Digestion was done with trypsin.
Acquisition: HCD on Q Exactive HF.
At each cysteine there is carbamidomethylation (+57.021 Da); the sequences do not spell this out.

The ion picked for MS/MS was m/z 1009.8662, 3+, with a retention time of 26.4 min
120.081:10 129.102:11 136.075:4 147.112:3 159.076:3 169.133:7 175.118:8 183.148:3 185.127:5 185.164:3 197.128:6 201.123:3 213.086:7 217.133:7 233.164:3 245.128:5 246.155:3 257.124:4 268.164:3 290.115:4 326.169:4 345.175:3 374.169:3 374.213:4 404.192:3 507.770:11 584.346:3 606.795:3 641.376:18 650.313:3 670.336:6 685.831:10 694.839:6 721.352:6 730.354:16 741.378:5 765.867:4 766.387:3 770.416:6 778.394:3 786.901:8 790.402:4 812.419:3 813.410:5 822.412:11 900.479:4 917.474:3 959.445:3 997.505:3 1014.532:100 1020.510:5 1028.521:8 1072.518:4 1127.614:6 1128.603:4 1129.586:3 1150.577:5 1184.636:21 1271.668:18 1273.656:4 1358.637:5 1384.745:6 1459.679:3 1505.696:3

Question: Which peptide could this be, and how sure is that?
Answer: KTDPDIAAM[+15.9949]IGTSAALAISGIPFEGPIGAAR (prob. 99%)

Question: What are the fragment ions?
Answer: 1014.532 is y10, 1184.636 is y12, 641.376 is y7, 1271.668 is y13, 730.354 is b15++, 507.770 is y10++, 822.412 is b17++, 685.831 is b14-H2O++, 120.081 is imm(F), 786.901 is b16++, 175.118 is y1, 217.133 is PF-CO internal, 213.086 is DP internal, 670.336 is b6, 1127.614 is y11, 694.839 is b14++, 1384.745 is y14, 770.416 is y8, 721.352 is b15-H2O++, 185.127 is IA internal, 741.378 is b7, 245.128 is PF internal, 813.410 is b17-H2O++, 374.213 is y4, 326.169 is PDI internal, 290.115 is AAM[+15.9949] internal, 159.076 is GT internal, 917.474 is y9, 201.123 is IS internal, 268.164 is GIP internal, 246.155 is y2, 812.419 is b8, 959.445 is b9, 650.313 is b13-H2O++, 1129.586 is b23++, 345.175 is b3, 606.795 is b12-H2O++, 584.346 is y6, 374.169 is PFE internal, 997.505 is y10-NH3

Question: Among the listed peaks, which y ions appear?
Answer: y1, y2, y4, y6, y7, y8, y9, y10, y11, y12, y13 and y14.

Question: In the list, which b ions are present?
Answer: b3, b6, b7, b8, b9, b14, b15, b16, b17 and b23.

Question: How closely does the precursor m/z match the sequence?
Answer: The calculated m/z comes out at 1009.8655, for an error of +0.7 ppm.

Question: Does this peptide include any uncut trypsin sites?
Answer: Missed cleavages: 1; C-terminal to K1.